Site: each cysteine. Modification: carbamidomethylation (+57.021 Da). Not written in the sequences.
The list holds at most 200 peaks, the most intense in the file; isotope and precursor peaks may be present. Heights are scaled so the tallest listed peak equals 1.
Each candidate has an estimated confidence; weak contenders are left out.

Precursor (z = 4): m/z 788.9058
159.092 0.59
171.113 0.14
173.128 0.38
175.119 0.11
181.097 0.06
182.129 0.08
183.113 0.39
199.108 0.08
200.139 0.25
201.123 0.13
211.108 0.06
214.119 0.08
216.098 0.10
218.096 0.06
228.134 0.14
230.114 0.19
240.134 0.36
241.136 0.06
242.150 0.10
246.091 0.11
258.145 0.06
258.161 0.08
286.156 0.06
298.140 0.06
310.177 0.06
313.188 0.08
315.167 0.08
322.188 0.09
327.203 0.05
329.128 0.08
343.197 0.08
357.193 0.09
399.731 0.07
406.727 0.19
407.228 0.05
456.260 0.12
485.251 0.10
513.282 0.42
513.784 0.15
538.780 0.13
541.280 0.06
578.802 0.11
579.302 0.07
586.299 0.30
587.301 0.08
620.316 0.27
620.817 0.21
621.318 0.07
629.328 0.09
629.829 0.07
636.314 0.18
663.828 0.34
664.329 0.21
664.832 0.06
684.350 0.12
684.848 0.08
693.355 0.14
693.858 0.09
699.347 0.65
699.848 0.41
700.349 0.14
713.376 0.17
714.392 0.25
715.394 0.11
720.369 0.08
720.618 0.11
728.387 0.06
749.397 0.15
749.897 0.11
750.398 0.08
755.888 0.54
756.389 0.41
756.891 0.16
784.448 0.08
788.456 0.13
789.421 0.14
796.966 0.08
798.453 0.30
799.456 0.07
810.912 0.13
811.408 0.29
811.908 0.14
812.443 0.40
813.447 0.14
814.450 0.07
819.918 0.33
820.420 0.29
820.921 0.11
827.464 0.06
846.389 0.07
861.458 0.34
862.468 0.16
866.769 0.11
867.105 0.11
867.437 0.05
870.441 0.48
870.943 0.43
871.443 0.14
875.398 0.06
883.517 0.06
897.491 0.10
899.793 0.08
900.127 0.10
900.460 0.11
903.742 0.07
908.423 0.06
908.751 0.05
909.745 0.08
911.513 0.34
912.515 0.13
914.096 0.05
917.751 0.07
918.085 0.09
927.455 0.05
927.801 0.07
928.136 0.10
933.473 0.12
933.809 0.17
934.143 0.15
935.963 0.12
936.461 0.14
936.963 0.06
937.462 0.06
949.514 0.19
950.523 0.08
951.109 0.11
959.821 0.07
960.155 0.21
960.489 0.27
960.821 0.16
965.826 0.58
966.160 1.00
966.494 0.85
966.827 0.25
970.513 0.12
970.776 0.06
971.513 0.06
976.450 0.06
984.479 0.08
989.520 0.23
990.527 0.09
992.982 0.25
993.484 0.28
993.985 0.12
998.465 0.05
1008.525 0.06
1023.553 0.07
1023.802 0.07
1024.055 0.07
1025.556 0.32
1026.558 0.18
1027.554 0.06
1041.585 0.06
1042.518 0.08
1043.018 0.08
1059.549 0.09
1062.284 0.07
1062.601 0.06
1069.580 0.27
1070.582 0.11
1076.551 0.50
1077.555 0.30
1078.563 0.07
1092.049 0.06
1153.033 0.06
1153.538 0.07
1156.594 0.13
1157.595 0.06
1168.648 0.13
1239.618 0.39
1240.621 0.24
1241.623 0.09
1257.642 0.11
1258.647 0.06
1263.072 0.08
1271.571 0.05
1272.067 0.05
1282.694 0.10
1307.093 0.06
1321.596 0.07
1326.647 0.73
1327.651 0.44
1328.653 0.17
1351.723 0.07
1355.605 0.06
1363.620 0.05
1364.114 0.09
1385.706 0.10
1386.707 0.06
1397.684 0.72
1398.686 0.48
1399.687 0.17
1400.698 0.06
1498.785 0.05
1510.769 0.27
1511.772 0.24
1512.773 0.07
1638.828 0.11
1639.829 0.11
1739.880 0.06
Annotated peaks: 175.12 = y1 +R, 322.19 = y2 +F, 485.25 = y3 +Y, 586.30 = y4 +T, 714.39 = y5 +K, 861.46 = y6 +F, 989.52 = y7 +Q, 1076.55 = y8 +S, 538.78 = y8(2+), 1239.62 = y9 +Y, 620.32 = y9(2+), 1326.65 = y10 +S, 663.83 = y10(2+), 1397.68 = y11 +A, 699.35 = y11(2+), 1510.77 = y12 +L, 755.89 = y12(2+), 1638.83 = y13 +Q, 819.92 = y13(2+), 1739.88 = y14 +T, 870.44 = y14(2+), 935.96 = y15(2+) +M, 992.98 = y16(2+) +N, 1042.52 = y17(2+) +V, 1092.05 = y18(2+) +V, 866.77 = y22(3+), 899.79 = y23(3+) +V, 933.47 = y24(3+) +T, 965.83 = y25(3+) +P, 258.15 = b3 +GSL, 970.51 = b10, 1069.58 = b11 +V, 1168.65 = b12 +V, 1282.69 = b13 +N, 810.91 = y13-H2O(2+), 811.41 = y13-NH3(2+), 927.46 = y15-NH3(2+), 240.13 = b3-H2O, 1041.59 = a11, 171.11 = internal PT-CO, 173.13 = internal SL-CO, 181.10 = internal PT-H2O, 183.11 = internal SL-H2O, 199.11 = internal PT, 201.12 = internal SL, 214.12 = internal VN, 216.10 = internal SQ, 218.10 = internal NM-CO, 230.11 = internal TQ, 242.15 = internal QL, 246.09 = internal NM, 313.19 = internal VVN, 343.20 = internal TQL, 241.14 = b3-H2O iso1, 587.30 = y4 iso1, 620.82 = y9(2+) iso1, 621.32 = y9(2+) iso2, 664.33 = y10(2+) iso1, 664.83 = y10(2+) iso2, 699.85 = y11(2+) iso1, 700.35 = y11(2+) iso2, 715.39 = y5 iso1, 756.39 = y12(2+) iso1, 756.89 = y12(2+) iso2, 811.91 = y13-NH3(2+) iso1, 820.42 = y13(2+) iso1, 820.92 = y13(2+) iso2, 862.47 = y6 iso1, 867.11 = y22(3+) iso1, 867.44 = y22(3+) iso2, 870.94 = y14(2+) iso1, 871.44 = y14(2+) iso2, 900.13 = y23(3+) iso1, 900.46 = y23(3+) iso2, 933.81 = y24(3+) iso1, 934.14 = y24(3+) iso2, 936.46 = y15(2+) iso1, 936.96 = y15(2+) iso2, 937.46 = y15(2+) iso3, 966.16 = y25(3+) iso1, 966.49 = y25(3+) iso2, 966.83 = y25(3+) iso3, 971.51 = b10 iso1, 990.53 = y7 iso1, 993.48 = y16(2+) iso1, 993.99 = y16(2+) iso2, 1043.02 = y17(2+) iso1, 1070.58 = b11 iso1, 1077.56 = y8 iso1, 1078.56 = y8 iso2, 1240.62 = y9 iso1, 1241.62 = y9 iso2, 1327.65 = y10 iso1, 1328.65 = y10 iso2, 1398.69 = y11 iso1, 1399.69 = y11 iso2, 1400.70 = y11 iso3, 1511.77 = y12 iso1, 1512.77 = y12 iso2, 1639.83 = y13 iso1
Proposed sequence: GSLPTVGRAMVVNMTQLASYSQFKTYFR (0.99)
Modified residues: none | Calculated mass: 3151.5947 Da | Precursor error: -0.2 ppm | Share of listed intensity explained: 66% | Bond coverage: 22 of 27 | Precursor neutral mass: 3151.594 Da | Order not fixed by the main ion series: G1-L3, G7-M10

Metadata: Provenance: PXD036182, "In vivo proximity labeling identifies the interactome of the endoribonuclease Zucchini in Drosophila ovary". Origin (species): Drosophila melanogaster. Conditions of this sample: material: ovary; genotype: transgenic Zucchini-TurboID; treatment: bait: Zucchini-TurboID; extract: streptavidin-enriched biotinylated peptides. Protease used: trypsin. Fragmentation by HCD; spectra measured on Orbitrap Eclipse.